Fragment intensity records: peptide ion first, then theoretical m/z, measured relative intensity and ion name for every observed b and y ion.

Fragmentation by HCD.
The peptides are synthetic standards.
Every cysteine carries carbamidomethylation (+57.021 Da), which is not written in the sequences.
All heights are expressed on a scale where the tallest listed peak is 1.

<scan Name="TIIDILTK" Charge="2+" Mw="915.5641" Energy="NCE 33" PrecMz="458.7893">
<mz_array>147.113 215.139 248.160 328.223 361.245 443.250 474.329 556.334 589.356 702.440 815.524</mz_array>
<intensity_array>0.09 0.30 0.33 0.03 0.20 0.10 0.22 0.05 0.26 1.00 0.04</intensity_array>
<label>"y1" "b2" "y2" "b3" "y3" "b4" "y4" "b5" "y5" "y6" "y7"</label>
</scan>

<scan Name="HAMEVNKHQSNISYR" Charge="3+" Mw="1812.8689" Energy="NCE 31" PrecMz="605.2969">
<mz_array>175.119 209.103 338.182 340.144 425.214 434.220 469.186 474.229 502.749 538.259 566.797 568.255 581.775 623.818 652.341 673.352 682.298 737.873 739.373 803.394 810.393 838.912 867.432 1004.491 1132.586</mz_array>
<intensity_array>0.15 0.89 0.03 0.08 0.16 0.02 0.15 0.09 0.66 0.18 0.07 0.12 0.05 0.08 0.11 0.19 0.18 0.16 0.55 1.00 0.20 0.84 0.68 0.40 0.03</intensity_array>
<label>"y1" "b2" "y2" "b3" "y3" "y7++" "b4" "b8++" "y8++" "b9++" "y9++" "b5" "b10++" "y10++" "y5" "y11++" "b6" "y12++" "y6" "y13++" "b7" "y14++" "y7" "y8" "y9"</label>
</scan>

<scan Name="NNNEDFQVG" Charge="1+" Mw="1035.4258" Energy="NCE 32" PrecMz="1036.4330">
<mz_array>229.093 343.136 472.179 587.206 734.274 862.333</mz_array>
<intensity_array>1.00 0.48 0.53 0.40 0.25 0.10</intensity_array>
<label>"b2" "b3" "b4" "b5" "b6" "b7"</label>
</scan>

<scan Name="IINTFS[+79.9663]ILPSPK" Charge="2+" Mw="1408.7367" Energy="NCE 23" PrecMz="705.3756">
<mz_array>147.113 227.175 244.166 341.218 428.250 442.266 541.334 592.292 648.834 821.417 968.485 982.501 1069.533 1183.576</mz_array>
<intensity_array>0.09 0.60 0.36 0.16 1.00 0.19 0.24 0.47 0.13 0.23 0.24 0.15 0.16 0.88</intensity_array>
<label>"y1" "b2" "y2" "b3" "y4" "b4" "y5" "y10++" "y11++" "y7" "y8" "b8" "y9" "y10"</label>
</scan>

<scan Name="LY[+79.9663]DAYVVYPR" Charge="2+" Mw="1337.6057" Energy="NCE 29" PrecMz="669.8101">
<mz_array>175.119 272.172 357.121 435.235 472.148 534.303 543.185 633.372 706.248 796.435 805.317 867.472 904.385 982.499 1225.529</mz_array>
<intensity_array>0.06 0.40 0.47 0.63 0.76 0.68 0.52 0.91 0.20 0.77 0.14 0.41 0.06 1.00 0.40</intensity_array>
<label>"y1" "y2" "b2" "y3" "b3" "y4" "b4" "y5" "b5" "y6" "b6" "y7" "b7" "y8" "y9"</label>
</scan>